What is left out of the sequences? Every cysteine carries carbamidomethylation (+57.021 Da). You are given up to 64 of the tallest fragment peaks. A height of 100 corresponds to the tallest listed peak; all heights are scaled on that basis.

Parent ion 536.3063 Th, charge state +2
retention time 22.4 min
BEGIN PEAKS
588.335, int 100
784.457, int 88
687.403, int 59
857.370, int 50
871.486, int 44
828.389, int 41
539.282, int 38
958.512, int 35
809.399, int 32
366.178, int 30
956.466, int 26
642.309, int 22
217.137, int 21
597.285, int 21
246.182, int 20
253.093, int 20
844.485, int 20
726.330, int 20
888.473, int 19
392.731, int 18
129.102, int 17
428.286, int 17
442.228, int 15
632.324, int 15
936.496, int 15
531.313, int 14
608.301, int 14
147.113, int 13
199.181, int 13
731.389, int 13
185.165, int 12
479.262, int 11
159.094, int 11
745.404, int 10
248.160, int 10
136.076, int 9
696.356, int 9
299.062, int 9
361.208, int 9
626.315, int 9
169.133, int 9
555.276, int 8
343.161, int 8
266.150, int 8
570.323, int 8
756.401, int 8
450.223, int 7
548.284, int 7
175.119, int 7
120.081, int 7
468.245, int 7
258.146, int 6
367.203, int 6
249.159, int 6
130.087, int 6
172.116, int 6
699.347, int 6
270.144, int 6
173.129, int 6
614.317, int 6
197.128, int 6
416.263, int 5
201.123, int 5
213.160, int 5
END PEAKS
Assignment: LSSPVGGLDVK (0.99)
Mods: none | Error: +0.8 ppm | Explained intensity: 44% | Cleavages seen: 9 of 10 | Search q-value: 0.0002 | Precursor neutral mass: 1070.598 Da | Order taken from the database: G7-L8
Matched peaks:
BEGIN PEAKS
588.335, int 100 <y6+>
784.457, int 88 <y8+>
687.403, int 59 <y7+>
857.370, int 50 <?>
871.486, int 44 <y9+>
828.389, int 41 <?>
539.282, int 38 <internal-PVGGLD>
958.512, int 35 <y10+>
809.399, int 32 <?>
366.178, int 30 <?>
956.466, int 26 <?>
642.309, int 22 <?>
217.137, int 21 <?>
597.285, int 21 <?>
246.182, int 20 <y2+>
253.093, int 20 <?>
844.485, int 20 <?>
726.330, int 20 <?>
888.473, int 19 <?>
392.731, int 18 <y8++>
129.102, int 17 <y1-H2O+>
428.286, int 17 <?>
442.228, int 15 <?>
632.324, int 15 <?>
936.496, int 15 <?>
531.313, int 14 <y5+>
608.301, int 14 <?>
147.113, int 13 <y1+>
199.181, int 13 <?>
731.389, int 13 <?>
185.165, int 12 <?>
479.262, int 11 <?>
159.094, int 11 <?>
745.404, int 10 <?>
248.160, int 10 <?>
136.076, int 9 <?>
696.356, int 9 <?>
299.062, int 9 <?>
361.208, int 9 <y3+>
626.315, int 9 <?>
169.133, int 9 <?>
555.276, int 8 <?>
343.161, int 8 <internal-GGLD>
266.150, int 8 <?>
570.323, int 8 <y6-H2O+>
756.401, int 8 <?>
450.223, int 7 <?>
548.284, int 7 <?>
175.119, int 7 <?>
120.081, int 7 <?>
468.245, int 7 <?>
258.146, int 6 <?>
367.203, int 6 <?>
249.159, int 6 <?>
130.087, int 6 <y1-NH3+>
172.116, int 6 <?>
699.347, int 6 <?>
270.144, int 6 <b3-H2O+>
173.129, int 6 <a2+>
614.317, int 6 <?>
197.128, int 6 <?>
416.263, int 5 <?>
201.123, int 5 <b2+>
213.160, int 5 <?>
END PEAKS

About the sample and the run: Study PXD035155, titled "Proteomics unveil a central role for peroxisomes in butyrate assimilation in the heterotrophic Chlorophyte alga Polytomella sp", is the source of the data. Organism of origin: Polytomella sp. SAG 198.80. Conditions of this sample: strain: SAG 198.80; material: cells; medium: HBP medium with butyrate (1 gC/L); time: exponential growth phase. Proteins were subjected to digestion with trypsin. The mass spectrometer used for acquisition was Q Exactive HF.